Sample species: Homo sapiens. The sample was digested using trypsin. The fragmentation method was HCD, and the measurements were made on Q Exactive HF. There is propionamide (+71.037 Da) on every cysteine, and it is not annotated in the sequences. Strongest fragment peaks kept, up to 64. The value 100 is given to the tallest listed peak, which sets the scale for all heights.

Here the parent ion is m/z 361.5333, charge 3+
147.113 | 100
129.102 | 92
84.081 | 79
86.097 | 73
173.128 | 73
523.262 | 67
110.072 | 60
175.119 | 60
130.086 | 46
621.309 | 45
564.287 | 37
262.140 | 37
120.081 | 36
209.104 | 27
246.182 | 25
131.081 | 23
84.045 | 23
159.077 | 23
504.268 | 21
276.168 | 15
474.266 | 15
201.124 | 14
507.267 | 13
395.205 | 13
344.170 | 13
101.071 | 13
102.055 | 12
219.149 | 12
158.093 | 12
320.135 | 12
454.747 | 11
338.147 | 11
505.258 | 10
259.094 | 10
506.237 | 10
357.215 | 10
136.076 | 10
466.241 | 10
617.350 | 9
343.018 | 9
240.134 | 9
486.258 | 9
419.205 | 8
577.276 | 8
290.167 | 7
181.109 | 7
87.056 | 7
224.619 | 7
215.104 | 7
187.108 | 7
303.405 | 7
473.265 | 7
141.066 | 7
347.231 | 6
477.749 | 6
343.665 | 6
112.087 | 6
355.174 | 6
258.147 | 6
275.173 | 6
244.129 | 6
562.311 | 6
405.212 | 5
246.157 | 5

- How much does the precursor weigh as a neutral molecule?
  The calculation (m/z − 1.00728) × 3 returns 1081.578 Da.

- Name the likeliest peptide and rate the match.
  HAEKIEEVK [0.99]

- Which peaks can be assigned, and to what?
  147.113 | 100 [y1]
129.102 | 92 [y1-H2O]
84.081 | 79 [K-NH3 immonium]
86.097 | 73 [L/I immonium]
173.128 | 73 [none]
523.262 | 67 [none]
110.072 | 60 [H immonium]
175.119 | 60 [none]
130.086 | 46 [y1-NH3]
621.309 | 45 [none]
564.287 | 37 [none]
262.140 | 37 [none]
120.081 | 36 [none]
209.104 | 27 [b2]
246.182 | 25 [y2]
131.081 | 23 [none]
84.045 | 23 [E-H2O immonium]
159.077 | 23 [none]
504.268 | 21 [y4]
276.168 | 15 [none]
474.266 | 15 [none]
201.124 | 14 [none]
507.267 | 13 [none]
395.205 | 13 [none]
344.170 | 13 [none]
101.071 | 13 [none]
102.055 | 12 [E immonium]
219.149 | 12 [none]
158.093 | 12 [none]
320.135 | 12 [b3-H2O]
454.747 | 11 [none]
338.147 | 11 [b3]
505.258 | 10 [none]
259.094 | 10 [none]
506.237 | 10 [none]
357.215 | 10 [y3-H2O]
136.076 | 10 [none]
466.241 | 10 [b4]
617.350 | 9 [y5]
343.018 | 9 [none]
240.134 | 9 [none]
486.258 | 9 [y4-H2O]
419.205 | 8 [b7^2]
577.276 | 8 [none]
290.167 | 7 [b5^2]
181.109 | 7 [a2]
87.056 | 7 [none]
224.619 | 7 [b4-H2O^2]
215.104 | 7 [none]
187.108 | 7 [none]
303.405 | 7 [none]
473.265 | 7 [y8^2]
141.066 | 7 [none]
347.231 | 6 [none]
477.749 | 6 [none]
343.665 | 6 [none]
112.087 | 6 [none]
355.174 | 6 [none]
258.147 | 6 [none]
275.173 | 6 [none]
244.129 | 6 [none]
562.311 | 6 [none]
405.212 | 5 [none]
246.157 | 5 [none]

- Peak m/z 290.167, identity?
  You are looking at b5^2 at m/z 290.167, which corresponds to the first 5 residues (HAEKI), charge 2+.